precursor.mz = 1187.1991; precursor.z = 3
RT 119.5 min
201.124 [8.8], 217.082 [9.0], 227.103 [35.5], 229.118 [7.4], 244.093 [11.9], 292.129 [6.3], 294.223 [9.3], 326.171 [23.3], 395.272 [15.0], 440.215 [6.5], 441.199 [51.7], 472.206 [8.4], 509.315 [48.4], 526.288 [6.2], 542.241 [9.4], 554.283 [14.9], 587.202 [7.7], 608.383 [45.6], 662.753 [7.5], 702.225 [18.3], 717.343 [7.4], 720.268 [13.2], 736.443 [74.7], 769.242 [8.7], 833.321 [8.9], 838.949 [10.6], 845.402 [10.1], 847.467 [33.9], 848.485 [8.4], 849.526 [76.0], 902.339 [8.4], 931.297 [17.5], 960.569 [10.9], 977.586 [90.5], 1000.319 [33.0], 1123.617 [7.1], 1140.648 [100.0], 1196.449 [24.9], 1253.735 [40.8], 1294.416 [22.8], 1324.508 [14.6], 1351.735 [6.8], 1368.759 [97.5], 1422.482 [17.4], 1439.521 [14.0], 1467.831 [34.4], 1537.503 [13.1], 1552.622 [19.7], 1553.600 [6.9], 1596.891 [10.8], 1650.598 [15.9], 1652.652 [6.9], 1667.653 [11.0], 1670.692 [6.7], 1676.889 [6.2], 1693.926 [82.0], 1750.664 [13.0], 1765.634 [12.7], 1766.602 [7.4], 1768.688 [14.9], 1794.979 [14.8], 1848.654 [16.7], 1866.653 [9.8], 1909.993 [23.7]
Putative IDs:
1) K(+4)GS(ph)DDDGGDS(ph)PVQDIDTPEVDLYQLQVNTLR(+6)	almost certain, 99%
Mods: a SILAC label on K1, phosphorylation on S3, phosphorylation on S10 and a heavy SILAC label on R31; Theoretical neutral mass: 3558.5685 Da; Precursor mass error: +1.9 ppm; Explained intensity: 93%; Backbone bonds with an ion: 20 of 30; Source protein: Histone deacetylase complex subunit SAP30 (SAP30, O75446); Residues: 129-159; Species: Homo sapiens; Observed mass: 3558.575 Da; Order not shown by the fragments: K1-D5, G7-D9, S10-V12, P18-E19, L30-R31
Annotation:
294.22  y2
395.27  y3
509.32  y4
608.38  y5
736.44  y6
849.53  y7
977.59  y8
1140.65  y9
1253.74  y10
1368.76  y11
1467.83  y12
1693.93  y14
847.47  y14(2+)
1794.98  y15
1909.99  y16
587.20  b5
702.23  b6
931.30  b9
1294.42  b12
1422.48  b13
1537.50  b14
1650.60  b15
1765.63  b16
1866.65  b17
960.57  y8-NH3
1123.62  y9-NH3
1351.74  y11-NH3
1676.89  y14-NH3
838.95  y14-NH3(2+)
833.32  b9-H3PO4
1000.32  b10-H3PO4
1196.45  b12-H3PO4
1324.51  b13-H3PO4
662.75  b13-H3PO4(2+)
1439.52  b14-H3PO4
720.27  b14-H3PO4(2+)
1552.62  b15-H3PO4
1667.65  b16-H3PO4
1768.69  b17-H3PO4
1848.65  b17-H2O
201.12  internal DI-CO
217.08  internal DT
227.10  internal PE
229.12  internal DI
244.09  internal QD
292.13  internal YQ
326.17  internal PEV
440.22  internal PVQD
441.20  internal PEVD
472.21  internal QDID
554.28  internal PEVDL
717.34  internal PEVDLY

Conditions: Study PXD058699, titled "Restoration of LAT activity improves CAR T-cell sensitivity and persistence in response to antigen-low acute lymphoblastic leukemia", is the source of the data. Sample: Homo sapiens. Sample details: strain: Jurkat (CD22BBz CAR clone) co-incubated with NALM6; material: cells; time: 15 min co-incubation; extract: phosphopeptides (TiO2 and Fe-NTA enrichment); fraction: high pH fraction 5. The proteins underwent trypsin digestion. The spectra come from Q Exactive HF-X, and fragmentation was by HCD.